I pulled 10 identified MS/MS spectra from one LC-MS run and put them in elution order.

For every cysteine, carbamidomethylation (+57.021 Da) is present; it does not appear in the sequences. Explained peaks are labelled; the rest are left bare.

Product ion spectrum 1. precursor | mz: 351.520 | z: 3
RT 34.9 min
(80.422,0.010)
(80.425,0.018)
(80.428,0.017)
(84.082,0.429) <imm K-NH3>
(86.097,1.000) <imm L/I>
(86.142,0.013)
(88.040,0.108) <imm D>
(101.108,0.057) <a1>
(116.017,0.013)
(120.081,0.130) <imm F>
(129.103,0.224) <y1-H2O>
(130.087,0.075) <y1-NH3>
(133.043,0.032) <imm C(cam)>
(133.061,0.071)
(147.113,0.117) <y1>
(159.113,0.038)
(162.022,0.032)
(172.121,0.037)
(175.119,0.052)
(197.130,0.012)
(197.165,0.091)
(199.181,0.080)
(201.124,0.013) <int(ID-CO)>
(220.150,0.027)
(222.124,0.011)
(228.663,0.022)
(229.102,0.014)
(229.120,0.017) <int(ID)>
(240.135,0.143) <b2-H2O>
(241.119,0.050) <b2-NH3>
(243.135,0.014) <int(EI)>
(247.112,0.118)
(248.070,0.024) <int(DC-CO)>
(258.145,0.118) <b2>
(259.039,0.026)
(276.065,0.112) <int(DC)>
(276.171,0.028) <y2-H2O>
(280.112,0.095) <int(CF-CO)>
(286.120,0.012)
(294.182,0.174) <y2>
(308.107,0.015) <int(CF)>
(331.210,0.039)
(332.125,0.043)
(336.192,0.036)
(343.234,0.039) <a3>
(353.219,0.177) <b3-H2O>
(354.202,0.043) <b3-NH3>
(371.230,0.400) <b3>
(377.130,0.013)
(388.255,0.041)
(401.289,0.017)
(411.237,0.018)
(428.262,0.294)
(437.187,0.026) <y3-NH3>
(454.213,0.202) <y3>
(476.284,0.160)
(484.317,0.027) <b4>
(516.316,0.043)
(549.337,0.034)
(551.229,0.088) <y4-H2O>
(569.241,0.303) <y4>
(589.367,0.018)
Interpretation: KEIIDCFK, very high
Formula: C47H77N11O14S; Source protein: Transcription elongation factor GreA (greA, A0A0B7GV08); Order not shown by the fragments: K1-E2

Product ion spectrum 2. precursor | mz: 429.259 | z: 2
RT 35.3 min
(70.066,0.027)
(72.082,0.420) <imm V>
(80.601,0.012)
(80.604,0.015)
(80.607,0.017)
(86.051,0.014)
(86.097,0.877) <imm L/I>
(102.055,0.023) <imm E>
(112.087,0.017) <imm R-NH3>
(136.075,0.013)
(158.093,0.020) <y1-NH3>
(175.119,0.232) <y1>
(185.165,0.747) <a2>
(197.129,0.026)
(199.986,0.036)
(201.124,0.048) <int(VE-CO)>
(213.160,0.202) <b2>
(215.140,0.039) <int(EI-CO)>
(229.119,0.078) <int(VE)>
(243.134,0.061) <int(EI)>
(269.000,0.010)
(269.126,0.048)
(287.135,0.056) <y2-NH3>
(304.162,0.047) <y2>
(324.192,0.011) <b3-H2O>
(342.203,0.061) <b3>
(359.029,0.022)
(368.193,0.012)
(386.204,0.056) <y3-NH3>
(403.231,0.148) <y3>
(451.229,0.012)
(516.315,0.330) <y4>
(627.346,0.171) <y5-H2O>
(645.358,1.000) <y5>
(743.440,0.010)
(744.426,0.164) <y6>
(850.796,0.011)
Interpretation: LVEIVER, very high
Formula: C38H68N10O12; Source protein: Small ribosomal subunit protein uS17 (rpsQ, A0A0B7H043); Order not shown by the fragments: none

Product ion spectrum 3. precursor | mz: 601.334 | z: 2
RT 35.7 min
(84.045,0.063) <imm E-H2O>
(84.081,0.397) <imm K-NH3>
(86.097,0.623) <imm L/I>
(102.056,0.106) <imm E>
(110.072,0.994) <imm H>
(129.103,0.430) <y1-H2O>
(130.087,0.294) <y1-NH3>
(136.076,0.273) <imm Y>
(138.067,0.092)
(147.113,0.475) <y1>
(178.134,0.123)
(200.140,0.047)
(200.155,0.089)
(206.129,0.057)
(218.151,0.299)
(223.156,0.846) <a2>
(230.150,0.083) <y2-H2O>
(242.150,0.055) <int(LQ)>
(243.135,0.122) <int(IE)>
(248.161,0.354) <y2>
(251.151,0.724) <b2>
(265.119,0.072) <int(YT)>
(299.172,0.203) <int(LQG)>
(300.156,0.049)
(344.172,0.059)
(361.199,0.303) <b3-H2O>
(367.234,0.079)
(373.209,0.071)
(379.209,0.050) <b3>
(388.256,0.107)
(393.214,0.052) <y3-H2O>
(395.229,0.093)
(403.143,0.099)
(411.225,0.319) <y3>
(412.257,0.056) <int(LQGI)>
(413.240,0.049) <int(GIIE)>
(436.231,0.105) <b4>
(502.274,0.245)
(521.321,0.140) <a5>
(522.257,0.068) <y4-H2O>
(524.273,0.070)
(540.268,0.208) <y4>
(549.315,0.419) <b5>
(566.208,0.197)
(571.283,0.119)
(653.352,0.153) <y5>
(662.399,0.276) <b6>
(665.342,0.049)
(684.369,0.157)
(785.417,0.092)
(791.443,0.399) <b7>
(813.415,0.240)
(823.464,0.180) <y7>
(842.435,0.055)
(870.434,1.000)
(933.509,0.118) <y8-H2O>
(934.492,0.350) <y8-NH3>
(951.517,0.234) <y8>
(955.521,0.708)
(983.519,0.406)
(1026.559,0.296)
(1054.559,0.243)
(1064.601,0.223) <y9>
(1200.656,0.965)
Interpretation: HLQGIIEYTK, very high
Formula: C55H88N14O16; Order not shown by the fragments: none
Likely also present: GREEVLEGLAK (2+), giving 218.151 y2, 388.256 y4, 571.283 b5, 684.369 b6, 813.415 b7, 870.434 b8, 983.519 b9, 1054.559 b10

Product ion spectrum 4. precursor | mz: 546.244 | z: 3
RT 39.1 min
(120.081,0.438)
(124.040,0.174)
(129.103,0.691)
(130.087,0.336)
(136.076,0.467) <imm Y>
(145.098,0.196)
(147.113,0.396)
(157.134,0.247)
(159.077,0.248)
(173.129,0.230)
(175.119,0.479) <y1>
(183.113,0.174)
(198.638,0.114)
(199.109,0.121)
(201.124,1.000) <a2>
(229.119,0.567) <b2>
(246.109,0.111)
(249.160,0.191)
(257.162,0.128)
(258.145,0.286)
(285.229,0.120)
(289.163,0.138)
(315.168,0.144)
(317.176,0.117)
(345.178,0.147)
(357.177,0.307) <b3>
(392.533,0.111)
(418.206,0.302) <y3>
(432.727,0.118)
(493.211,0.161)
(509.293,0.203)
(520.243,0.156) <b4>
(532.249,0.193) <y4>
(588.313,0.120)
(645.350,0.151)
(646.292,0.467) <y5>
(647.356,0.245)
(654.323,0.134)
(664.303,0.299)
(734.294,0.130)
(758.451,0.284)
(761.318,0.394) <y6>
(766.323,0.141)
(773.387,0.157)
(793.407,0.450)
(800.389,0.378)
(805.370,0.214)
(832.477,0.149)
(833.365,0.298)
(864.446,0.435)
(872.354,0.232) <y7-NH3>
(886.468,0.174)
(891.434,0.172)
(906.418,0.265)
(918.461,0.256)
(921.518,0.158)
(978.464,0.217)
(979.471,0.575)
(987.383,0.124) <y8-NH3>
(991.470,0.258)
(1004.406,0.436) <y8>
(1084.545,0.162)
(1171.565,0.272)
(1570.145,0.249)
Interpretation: DLQYIDQDNNNER, very high
Formula: C66H101N21O28; Source protein: Glycine--tRNA ligase (glyQS, A0A0B7GZ58); Order not shown by the fragments: D1-L2, D6-Q7, N11-E12

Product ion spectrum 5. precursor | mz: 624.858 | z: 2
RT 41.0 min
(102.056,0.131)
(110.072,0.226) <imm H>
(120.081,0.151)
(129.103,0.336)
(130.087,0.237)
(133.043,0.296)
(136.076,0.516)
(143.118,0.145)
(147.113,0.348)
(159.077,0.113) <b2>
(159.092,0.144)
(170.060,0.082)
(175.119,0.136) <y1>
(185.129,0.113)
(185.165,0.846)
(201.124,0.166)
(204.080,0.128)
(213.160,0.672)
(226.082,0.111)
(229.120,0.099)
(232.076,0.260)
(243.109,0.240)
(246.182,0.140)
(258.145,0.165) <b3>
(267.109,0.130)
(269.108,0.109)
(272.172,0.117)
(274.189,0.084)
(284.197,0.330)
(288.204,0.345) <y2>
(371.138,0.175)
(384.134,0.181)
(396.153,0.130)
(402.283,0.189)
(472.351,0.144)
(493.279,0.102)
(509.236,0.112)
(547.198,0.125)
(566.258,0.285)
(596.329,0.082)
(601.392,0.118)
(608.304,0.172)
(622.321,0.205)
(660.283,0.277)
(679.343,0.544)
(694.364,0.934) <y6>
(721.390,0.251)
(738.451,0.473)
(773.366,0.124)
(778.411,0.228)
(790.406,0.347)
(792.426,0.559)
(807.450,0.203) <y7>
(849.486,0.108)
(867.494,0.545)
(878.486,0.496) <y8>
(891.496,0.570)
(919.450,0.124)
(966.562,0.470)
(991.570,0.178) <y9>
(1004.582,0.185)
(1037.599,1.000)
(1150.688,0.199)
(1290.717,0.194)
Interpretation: TGVIALPHGDLR, very high
Formula: C55H93N17O16; Source protein: Queuine tRNA-ribosyltransferase (tgt, A0A0B7GVY5); Order not shown by the fragments: T1-G2, P7-D10
Likely also present: VLAVEHEILVK (2+), giving 147.113 y1, 213.160 b2, 246.182 y2, 284.197 b3, 472.351 y4, 601.392 y5, 738.451 y6, 778.411 b7, 867.494 y7, 891.496 b8, 966.562 y8, 1004.582 b9, 1037.599 y9, 1150.688 y10

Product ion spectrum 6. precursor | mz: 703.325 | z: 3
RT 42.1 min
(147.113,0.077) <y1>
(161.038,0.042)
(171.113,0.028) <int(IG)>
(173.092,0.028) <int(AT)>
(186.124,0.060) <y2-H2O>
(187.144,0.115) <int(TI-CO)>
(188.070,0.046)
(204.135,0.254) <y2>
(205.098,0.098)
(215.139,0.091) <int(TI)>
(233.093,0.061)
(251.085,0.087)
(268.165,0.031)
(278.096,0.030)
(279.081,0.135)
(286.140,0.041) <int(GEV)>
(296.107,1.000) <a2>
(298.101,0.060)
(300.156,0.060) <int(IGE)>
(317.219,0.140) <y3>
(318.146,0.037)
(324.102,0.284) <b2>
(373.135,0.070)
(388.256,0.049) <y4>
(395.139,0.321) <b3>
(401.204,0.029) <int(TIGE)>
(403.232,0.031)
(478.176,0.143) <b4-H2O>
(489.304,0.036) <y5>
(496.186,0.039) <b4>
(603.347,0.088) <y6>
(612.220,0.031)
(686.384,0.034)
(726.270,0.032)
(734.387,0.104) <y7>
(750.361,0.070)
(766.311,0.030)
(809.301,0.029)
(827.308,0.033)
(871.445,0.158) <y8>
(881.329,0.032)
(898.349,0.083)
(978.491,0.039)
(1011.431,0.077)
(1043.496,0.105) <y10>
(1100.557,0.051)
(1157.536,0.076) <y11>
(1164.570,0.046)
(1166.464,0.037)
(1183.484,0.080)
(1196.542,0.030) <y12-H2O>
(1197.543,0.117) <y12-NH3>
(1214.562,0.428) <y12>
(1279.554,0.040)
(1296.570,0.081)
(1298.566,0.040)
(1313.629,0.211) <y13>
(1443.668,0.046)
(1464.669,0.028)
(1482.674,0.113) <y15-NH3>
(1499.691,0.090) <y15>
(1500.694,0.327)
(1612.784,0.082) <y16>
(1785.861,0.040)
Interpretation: CYATIGEVGNGDHMNTALGK, very high
Formula: C87H138N26O31S2; Source protein: Large ribosomal subunit protein uL2 (rplB, A0A0B7GXP4); Order not shown by the fragments: C1-Y2, G6-E7, G11-D12

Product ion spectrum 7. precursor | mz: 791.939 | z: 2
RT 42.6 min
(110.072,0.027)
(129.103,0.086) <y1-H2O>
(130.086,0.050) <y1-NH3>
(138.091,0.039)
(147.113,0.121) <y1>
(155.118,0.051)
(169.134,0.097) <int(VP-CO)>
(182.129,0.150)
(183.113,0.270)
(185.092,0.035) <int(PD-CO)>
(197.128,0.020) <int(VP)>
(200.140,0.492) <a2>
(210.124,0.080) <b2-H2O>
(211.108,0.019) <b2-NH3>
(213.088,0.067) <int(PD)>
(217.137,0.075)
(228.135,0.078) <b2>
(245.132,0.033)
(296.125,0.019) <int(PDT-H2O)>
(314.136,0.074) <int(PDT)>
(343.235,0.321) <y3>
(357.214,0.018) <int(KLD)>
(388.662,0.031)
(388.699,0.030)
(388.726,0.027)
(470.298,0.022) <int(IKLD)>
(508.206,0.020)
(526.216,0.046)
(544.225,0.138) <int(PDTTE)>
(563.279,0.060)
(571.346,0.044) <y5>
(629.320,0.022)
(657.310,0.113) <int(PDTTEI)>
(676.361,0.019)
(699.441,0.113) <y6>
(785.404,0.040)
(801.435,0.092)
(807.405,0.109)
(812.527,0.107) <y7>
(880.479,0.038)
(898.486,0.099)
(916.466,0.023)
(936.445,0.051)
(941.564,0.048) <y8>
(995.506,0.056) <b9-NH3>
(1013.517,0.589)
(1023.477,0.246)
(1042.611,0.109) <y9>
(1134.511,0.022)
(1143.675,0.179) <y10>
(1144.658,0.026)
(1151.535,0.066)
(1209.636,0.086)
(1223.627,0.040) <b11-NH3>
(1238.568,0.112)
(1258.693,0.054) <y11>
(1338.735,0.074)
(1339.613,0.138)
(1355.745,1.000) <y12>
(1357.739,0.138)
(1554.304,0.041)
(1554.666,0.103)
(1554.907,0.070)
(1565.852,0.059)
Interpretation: QVPDTTEIKLDPVK, very high
Formula: C70H119N17O24; Source protein: Electron transfer flavoprotein subunit beta (etfB, A0A0B7GYW9); Order not shown by the fragments: Q1-V2, L10-D11, P12-V13
Likely also present: LMTSQSEMLTEASR (2+), giving 245.132 b2, 563.279 y5, 676.361 y6, 807.405 y7, 936.445 y8, 1023.477 y9, 1151.535 y10, 1238.568 y11, 1339.613 y12

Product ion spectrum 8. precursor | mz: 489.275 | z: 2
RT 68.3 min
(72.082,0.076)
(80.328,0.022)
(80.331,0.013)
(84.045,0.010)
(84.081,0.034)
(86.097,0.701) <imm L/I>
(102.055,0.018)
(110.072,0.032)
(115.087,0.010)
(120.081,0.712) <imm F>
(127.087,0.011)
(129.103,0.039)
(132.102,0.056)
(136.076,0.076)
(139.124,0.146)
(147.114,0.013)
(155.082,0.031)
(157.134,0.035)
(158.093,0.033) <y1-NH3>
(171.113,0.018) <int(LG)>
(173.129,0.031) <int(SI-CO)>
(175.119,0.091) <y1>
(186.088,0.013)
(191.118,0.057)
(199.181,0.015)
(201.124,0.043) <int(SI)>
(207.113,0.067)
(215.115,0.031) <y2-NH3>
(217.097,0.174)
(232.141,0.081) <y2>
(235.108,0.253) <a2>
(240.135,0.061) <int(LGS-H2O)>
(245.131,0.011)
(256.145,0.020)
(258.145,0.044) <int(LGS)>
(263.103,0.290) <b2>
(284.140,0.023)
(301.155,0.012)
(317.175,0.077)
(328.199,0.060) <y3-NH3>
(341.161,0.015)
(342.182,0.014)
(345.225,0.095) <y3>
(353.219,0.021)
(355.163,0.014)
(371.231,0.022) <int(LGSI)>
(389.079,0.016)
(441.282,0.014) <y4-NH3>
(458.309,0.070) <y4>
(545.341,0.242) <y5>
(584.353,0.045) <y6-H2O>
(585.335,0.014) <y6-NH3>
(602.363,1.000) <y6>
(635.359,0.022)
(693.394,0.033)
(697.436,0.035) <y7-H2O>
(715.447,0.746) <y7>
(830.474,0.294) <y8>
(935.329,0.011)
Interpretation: FDLGSILGR, very high
Formula: C44H72N12O13; Order not shown by the fragments: none

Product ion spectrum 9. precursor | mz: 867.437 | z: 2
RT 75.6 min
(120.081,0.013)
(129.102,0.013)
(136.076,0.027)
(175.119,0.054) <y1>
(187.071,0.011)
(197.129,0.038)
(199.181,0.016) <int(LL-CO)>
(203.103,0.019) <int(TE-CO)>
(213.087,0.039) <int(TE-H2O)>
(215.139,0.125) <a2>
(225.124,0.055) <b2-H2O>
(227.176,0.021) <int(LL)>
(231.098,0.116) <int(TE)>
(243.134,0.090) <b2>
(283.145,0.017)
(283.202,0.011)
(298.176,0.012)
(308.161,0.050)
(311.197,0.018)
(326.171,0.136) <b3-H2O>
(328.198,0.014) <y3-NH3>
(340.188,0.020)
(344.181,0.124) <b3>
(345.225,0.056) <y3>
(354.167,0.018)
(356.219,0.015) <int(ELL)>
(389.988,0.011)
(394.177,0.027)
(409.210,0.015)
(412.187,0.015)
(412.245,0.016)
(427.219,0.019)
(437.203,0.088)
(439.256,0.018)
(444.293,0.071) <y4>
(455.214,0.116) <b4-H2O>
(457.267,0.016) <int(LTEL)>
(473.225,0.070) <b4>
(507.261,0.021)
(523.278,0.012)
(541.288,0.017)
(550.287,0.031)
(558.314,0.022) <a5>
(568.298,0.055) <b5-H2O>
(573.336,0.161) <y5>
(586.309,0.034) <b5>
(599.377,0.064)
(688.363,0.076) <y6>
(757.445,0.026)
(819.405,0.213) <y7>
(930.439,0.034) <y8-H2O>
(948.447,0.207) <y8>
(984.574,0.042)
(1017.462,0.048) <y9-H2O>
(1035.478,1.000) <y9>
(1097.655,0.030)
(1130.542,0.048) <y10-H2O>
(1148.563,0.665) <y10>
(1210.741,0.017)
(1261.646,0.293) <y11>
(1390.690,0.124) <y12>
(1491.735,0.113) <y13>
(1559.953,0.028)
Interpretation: ELTELLSEMDEVGLR, very high
Formula: C73H124N18O28S; Order not shown by the fragments: E1-L2, G13-L14
Likely also present: YFTLLIVQSAPLEIK (2+), giving 412.187 b3, 599.377 y5, 757.445 y7, 984.574 y9, 1097.655 y10, 1210.741 y11

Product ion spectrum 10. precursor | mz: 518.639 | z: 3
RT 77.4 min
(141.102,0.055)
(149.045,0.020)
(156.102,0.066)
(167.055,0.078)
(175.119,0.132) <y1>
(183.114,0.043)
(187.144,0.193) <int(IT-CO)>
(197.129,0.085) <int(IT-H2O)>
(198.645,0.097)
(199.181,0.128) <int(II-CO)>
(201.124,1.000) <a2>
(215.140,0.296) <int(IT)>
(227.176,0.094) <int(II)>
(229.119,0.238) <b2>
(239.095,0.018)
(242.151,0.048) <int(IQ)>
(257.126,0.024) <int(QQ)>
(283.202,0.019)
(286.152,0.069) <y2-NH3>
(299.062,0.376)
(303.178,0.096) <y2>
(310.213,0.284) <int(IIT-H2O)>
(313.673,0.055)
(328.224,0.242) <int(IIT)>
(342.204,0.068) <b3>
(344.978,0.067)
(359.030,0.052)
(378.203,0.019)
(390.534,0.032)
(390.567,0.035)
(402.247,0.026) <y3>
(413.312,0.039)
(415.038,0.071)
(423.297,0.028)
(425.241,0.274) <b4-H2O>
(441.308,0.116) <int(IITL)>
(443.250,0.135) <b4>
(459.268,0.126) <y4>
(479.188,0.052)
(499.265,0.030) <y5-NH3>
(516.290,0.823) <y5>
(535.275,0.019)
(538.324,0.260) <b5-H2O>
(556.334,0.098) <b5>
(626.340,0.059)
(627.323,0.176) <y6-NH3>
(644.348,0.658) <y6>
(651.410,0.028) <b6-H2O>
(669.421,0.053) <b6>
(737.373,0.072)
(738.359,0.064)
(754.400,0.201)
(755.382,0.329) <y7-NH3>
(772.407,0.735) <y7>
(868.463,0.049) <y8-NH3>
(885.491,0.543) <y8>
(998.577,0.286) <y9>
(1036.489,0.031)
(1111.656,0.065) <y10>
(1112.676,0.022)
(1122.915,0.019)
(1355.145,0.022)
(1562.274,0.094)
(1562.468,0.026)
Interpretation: DIITLLIQQGGVQR, very high
Formula: C68H120N20O21; Source protein: RNA-binding protein (FUT82_05415, A0A0B7GU21); Order not shown by the fragments: D1-I2

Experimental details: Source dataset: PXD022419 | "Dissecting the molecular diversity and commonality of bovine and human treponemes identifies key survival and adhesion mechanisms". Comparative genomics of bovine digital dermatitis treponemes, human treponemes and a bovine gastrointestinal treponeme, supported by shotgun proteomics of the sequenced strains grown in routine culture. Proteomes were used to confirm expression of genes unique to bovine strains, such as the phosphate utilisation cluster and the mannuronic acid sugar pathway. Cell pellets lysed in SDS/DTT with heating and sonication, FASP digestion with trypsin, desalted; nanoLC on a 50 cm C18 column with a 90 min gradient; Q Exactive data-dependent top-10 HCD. For digestion, trypsin was used. Instrument used: Q Exactive.